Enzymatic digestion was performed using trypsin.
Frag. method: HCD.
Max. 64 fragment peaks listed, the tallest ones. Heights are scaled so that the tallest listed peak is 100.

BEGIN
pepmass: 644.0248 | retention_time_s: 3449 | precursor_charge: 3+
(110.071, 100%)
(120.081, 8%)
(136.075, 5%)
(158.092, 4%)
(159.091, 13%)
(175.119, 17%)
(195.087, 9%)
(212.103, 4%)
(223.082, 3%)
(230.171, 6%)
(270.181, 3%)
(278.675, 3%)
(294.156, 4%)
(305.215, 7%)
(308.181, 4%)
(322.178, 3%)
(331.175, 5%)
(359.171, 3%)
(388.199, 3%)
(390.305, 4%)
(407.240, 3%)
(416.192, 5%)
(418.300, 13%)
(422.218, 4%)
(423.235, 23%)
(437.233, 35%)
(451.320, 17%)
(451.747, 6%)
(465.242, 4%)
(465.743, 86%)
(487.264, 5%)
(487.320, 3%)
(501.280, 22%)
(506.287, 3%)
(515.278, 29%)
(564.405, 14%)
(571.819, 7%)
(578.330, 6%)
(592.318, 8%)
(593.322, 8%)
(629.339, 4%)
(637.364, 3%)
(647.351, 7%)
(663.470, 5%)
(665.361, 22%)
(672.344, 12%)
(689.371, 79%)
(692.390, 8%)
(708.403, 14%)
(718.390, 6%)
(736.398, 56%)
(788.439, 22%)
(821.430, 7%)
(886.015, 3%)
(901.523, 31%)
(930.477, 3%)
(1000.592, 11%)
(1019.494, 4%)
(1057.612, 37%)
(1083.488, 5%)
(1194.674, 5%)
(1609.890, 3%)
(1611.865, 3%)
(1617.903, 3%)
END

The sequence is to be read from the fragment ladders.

The neutral mass of the precursor (m/z 644.0248, 3+) is 1929.053 Da.

y ladder (C-terminus first), start = water + proton (19.018):
y1 175.119: +156.101 = R
y? 592.318: +417.199 = a gap, left open
y? 689.371: +97.053 = P
y? 788.439: +99.068 = V
y? 901.523: +113.084 = L/I
y? 1000.592: +99.069 = V
y? 1057.612: +57.020 = G
y? 1194.674: +137.062 = H
Delta mass, final y ion to intact peptide (MH+): 735.39 = a gap, left open

b series, N-terminal residue first, counted from a proton (1.007):
b1 418.300: +417.293 = L/I with the terminal +304.21
b2 578.330: +160.030 = C(+57.02)
b3 665.361: +87.031 = S
b4 736.398: +71.037 = A
b6 930.477: +194.079 = a gap, perhaps G + H

Reading, N- to C-terminus: (tmtpro)-LC(cam)SAHGVLVP[417.199 Da]R (unresolved stretches are given as masses). Read L as L or I.

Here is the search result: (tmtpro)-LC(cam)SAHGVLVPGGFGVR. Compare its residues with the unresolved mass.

417.199 Da is GGFGV, whose residues add up to 417.201.
Its calculated mass is 1929.058 Da, and the precursor gives 1929.053.

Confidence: 99%
Peak labels: [(110.071, "imm H"), (120.081, "imm F"), (158.092, "y1-NH3"), (175.119, "y1"), (195.087, "int(HG)"), (212.103, "int(PGG)"), (270.181, "int(GVL)"), (294.156, "int(HGV)"), (305.215, "tag ion"), (359.171, "int(PGGF)"), (390.305, "a1"), (407.240, "int(HGVL)"), (416.192, "int(PGGFG)"), (418.300, "b1"), (437.233, "b5^2+"), (465.743, "b6^2+"), (515.278, "b7^2+"), (571.819, "b8^2+"), (578.330, "b2"), (592.318, "y6"), (637.364, "a3"), (647.351, "b3-H2O"), (665.361, "b3"), (672.344, "y7-NH3"), (689.371, "y7"), (708.403, "a4"), (718.390, "b4-H2O"), (736.398, "b4"), (788.439, "y8"), (901.523, "y9"), (930.477, "b6"), (1000.592, "y10"), (1057.612, "y11"), (1194.674, "y12")]
Probably co-isolated: (tmtpro)-SNSVEM(ox)DWVLK(tmtpro) (3+, m/z 644.68): y1 451.320, b2 506.287, y2 564.405, b3 593.322, y3 663.470, b4 692.390, b5 821.430, b7 1083.488